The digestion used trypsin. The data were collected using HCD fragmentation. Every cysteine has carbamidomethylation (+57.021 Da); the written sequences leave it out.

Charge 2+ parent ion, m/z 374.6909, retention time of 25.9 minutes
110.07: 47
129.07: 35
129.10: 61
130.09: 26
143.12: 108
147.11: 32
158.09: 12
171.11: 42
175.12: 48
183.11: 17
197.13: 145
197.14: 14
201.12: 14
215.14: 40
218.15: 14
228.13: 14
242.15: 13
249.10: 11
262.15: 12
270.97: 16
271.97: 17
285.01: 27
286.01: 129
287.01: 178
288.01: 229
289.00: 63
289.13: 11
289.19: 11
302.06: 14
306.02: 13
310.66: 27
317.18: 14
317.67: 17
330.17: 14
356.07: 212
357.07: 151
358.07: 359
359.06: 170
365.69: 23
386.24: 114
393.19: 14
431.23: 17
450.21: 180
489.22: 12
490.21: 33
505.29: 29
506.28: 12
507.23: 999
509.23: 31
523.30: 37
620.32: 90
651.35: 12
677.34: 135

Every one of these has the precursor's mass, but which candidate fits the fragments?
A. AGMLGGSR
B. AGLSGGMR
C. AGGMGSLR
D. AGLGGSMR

AGLGGSMR, choice D.

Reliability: 0.99
Peak identities:
175.12: y1
393.19: y3
450.21: y4
507.23: y5
620.32: y6
310.66: y6^2
677.34: y7
129.07: b2
242.15: b3
158.09: y1-NH3
289.13: y2-NH3
489.22: y5-H2O
490.21: y5-NH3
330.17: y7-H2O^2
365.69: prec-H2O^2
143.12: internal-GL-CO
171.11: internal-GL
228.13: internal-GLG